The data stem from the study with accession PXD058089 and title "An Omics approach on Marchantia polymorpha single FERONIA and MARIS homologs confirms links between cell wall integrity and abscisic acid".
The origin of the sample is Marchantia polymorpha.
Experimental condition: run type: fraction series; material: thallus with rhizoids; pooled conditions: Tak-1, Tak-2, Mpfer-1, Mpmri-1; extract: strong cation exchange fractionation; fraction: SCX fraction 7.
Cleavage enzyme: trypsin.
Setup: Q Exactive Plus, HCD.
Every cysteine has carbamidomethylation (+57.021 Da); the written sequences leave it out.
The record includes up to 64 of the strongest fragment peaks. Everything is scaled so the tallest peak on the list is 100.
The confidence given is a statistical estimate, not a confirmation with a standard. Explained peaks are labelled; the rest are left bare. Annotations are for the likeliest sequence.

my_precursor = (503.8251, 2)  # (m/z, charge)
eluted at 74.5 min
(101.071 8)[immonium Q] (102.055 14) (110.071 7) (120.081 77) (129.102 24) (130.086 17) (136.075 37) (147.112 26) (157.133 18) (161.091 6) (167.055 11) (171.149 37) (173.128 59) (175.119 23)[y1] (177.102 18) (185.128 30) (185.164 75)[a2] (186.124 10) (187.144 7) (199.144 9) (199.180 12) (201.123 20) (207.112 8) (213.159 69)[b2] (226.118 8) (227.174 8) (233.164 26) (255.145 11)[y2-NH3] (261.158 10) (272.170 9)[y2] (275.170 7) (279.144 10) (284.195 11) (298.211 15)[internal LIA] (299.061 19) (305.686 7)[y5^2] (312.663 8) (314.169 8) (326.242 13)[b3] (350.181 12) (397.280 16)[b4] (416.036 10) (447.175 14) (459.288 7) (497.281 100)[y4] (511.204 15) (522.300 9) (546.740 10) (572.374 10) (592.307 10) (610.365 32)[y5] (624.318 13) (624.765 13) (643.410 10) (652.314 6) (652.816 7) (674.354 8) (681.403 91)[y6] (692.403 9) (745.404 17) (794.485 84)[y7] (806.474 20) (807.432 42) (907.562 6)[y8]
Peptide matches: {"VLIALPQPR": "very strong"}
Molecular formula: C47H83N13O11
Calculated monoisotopic mass: 1005.6335 Da
Mass error: +2.1 ppm
Explained intensity: 41%
Bonds covered: 7 of 8
From protein: Methyltransferase type 11 domain-containing protein (AXG93_1774s1040, A0A176W3F3)
Location: 748-756
Precursor neutral mass: 1005.636 Da
Residues whose order the peaks leave open: P6-Q7